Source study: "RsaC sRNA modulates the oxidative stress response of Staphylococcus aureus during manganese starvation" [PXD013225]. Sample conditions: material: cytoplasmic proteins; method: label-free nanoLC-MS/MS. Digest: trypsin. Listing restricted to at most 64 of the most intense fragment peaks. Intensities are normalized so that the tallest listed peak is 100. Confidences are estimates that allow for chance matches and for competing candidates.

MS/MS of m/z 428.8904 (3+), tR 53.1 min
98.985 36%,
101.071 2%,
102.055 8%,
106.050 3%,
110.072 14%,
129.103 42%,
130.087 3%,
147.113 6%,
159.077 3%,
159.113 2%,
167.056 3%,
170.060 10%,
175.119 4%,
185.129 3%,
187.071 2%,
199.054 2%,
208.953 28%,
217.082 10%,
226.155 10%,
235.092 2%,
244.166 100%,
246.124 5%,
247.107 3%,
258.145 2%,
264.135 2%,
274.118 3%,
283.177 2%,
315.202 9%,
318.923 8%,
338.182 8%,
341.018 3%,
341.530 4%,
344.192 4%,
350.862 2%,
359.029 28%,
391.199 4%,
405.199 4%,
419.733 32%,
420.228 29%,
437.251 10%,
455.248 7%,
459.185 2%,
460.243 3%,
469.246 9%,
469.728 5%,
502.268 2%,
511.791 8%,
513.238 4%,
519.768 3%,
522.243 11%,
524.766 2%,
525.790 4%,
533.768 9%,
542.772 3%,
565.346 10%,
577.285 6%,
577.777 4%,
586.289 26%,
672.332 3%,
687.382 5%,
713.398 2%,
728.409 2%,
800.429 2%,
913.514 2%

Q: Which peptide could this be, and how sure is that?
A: IKEREAVSHES (99%)

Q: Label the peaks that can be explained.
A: 102.055 is imm E, 106.050 is y1+, 110.072 is imm H, 217.082 is y2-H2O+, 235.092 is y2+, 391.199 is y10+++, 459.185 is y4+, 513.238 is y9-H2O++, 522.243 is y9++, 525.790 is b9++, 577.285 is y10-H2O++, 577.777 is y10-NH3++, 586.289 is y10++, 913.514 is b8+